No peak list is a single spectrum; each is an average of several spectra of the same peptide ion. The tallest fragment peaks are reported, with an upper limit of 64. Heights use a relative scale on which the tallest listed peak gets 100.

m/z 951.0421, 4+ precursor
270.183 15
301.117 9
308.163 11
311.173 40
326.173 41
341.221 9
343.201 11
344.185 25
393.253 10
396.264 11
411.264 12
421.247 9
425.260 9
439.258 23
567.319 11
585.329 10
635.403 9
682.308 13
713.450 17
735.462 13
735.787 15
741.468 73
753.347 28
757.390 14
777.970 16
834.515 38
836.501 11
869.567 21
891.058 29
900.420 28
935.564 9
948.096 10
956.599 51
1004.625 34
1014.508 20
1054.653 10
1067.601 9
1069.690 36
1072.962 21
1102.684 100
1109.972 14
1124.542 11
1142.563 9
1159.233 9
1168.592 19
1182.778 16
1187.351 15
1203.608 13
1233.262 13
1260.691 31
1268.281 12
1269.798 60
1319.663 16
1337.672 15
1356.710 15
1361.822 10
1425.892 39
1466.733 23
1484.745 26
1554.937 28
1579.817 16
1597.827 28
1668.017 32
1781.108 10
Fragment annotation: {"1102.684": "y21 2+", "741.468": "y7", "1269.798": "y12", "956.599": "y9", "326.173": "b3-H2O", "311.173": "internal PVN", "1425.892": "y14", "834.515": "y16 2+", "1069.690": "y10", "1004.625": "y19 2+", "1668.017": "y16", "891.058": "y17 2+", "753.347": "internal PFNHWA", "1554.937": "y15", "1597.827": "b13", "1484.745": "b12", "344.185": "b3", "439.258": "b4-H2O", "1466.733": "b12-H2O", "1072.962": "y29 3+", "869.567": "y8", "713.450": "y14 2+", "777.970": "y15 2+", "1182.778": "y11", "1579.817": "b13-H2O", "1319.663": "b11-H2O", "1337.672": "b11", "735.787": "y21 3+ isotope", "682.308": "internal PFNHW", "735.462": "y21 3+", "1268.281": "y24 2+", "567.319": "b5-H2O", "343.201": "internal TLQ", "585.329": "b5", "1781.108": "y17", "341.221": "internal NLI", "1067.601": "b18 2+", "1159.233": "y22 2+", "635.403": "y12 2+"}
Rank 1: ELTLQPFNHWAFIPVNLILEGVSLLSKPVSLGLR
Match confidence: 0.99
Other contenders: none
Matched intensity: 75%
Bonds covered: 17 of 33
From protein: ATP synthase subunit a (atpB, P0AB98)
Protein's organism: Escherichia coli
Order taken from the database: E1-T3, L4-Q5, P6-W10, P14-V15, N16-L17, G21-V22, P28-R34

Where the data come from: This one is from Escherichia coli. Method used for fragmentation: HCD.